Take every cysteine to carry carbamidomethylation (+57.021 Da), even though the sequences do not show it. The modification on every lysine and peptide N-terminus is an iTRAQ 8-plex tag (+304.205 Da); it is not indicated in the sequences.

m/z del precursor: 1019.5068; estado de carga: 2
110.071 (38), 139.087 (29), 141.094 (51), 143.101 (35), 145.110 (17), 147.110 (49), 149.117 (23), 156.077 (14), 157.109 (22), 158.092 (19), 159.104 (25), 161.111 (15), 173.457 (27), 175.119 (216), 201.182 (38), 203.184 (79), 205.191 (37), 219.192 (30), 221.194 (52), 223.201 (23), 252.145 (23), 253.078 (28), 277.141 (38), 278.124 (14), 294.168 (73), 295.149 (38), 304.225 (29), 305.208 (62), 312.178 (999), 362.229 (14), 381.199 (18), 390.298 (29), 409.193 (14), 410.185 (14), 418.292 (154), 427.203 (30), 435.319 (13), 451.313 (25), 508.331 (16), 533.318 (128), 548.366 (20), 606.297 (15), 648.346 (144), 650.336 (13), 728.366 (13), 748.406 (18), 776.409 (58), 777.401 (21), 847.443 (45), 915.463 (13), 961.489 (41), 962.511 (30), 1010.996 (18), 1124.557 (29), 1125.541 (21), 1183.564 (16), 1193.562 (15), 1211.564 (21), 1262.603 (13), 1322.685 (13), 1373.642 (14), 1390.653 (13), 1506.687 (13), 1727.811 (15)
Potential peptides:
#1 LDDQANYSVSLTN[+0.9840]HR (99%)
Mods: deamidation on N13 | Chemical formula: C79[13C]7H136N25[15N]O31 | Calculated monoisotopic mass: 2037.0070 Da | Precursor neutral mass: 2036.999 Da | Order not fixed by the main ion series: S10-T12
Assigned peaks:
110.071	immonium H
157.109	y1-H2O+
158.092	y1-NH3+
175.119	y1+
294.168	y2-H2O+
295.149	y2-NH3+
312.178	y2+
390.298	a1+
409.193	y3-H2O+
410.185	y3-NH3+
418.292	b1+
427.203	y3+
533.318	b2+
648.346	b3+
728.366	y6+
748.406	a4+
776.409	b4+
847.443	b5+
961.489	b6+
1010.996	prec-NH3++
1124.557	b7+
1193.562	b8-H2O+
1211.564	b8+
1262.603	y11+
1373.642	y12-NH3+
1390.653	y12+

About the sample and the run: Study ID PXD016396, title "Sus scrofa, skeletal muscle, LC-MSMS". Species sampled: Sus scrofa domesticus. Sample details: run type: fraction series; strain: Duroc x Landrace x Large White crossbred; material: longissimus dorsi skeletal muscle; multiplexed diets: control (1.31% lysine), lysine deficiency (0.83% lysine), lysine rescue, pooled reference; fraction: 10. The protease used was trypsin. For these measurements the instrument was Orbitrap Fusion and fragmentation was done by HCD.